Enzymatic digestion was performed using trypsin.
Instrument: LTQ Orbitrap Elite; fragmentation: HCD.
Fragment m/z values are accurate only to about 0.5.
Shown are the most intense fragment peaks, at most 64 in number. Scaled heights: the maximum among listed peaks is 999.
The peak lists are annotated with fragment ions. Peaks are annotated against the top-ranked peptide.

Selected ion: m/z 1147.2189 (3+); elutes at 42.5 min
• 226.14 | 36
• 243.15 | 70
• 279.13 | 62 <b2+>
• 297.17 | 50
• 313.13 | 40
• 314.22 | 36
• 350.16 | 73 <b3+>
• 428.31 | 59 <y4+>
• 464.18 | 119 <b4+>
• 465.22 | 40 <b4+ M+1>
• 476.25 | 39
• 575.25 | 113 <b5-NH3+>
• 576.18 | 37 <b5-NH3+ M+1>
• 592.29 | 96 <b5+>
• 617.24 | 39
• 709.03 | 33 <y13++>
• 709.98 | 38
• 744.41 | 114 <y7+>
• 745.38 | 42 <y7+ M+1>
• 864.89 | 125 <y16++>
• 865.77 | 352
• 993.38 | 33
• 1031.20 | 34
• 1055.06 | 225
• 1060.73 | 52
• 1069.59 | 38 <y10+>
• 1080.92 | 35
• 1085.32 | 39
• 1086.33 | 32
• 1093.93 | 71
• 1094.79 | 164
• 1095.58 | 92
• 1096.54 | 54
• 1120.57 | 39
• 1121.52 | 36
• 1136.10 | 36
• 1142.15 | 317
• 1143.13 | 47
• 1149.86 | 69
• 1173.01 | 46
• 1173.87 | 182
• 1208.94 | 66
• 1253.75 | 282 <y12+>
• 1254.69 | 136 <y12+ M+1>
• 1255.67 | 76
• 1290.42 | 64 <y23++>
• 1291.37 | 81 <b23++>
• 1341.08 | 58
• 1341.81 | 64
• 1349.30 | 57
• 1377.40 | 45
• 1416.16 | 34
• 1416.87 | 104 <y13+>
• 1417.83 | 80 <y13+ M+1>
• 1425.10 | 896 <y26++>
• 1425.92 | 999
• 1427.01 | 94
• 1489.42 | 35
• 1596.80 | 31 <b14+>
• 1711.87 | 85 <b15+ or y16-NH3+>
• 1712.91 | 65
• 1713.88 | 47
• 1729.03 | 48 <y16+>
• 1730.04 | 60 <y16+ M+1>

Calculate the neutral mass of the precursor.
3438.635 Da = 3 × (m/z − 1.00728).

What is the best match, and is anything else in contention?
YDANKPATYAPEFQDPSKYPSPLDTSQPVGR
Assignment confidence: 99%

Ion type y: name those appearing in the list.
y4, y7, y10, y12, y13, y16, y23 and y26.

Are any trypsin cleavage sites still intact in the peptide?
Cleavage did not occur after K18; the total is 1.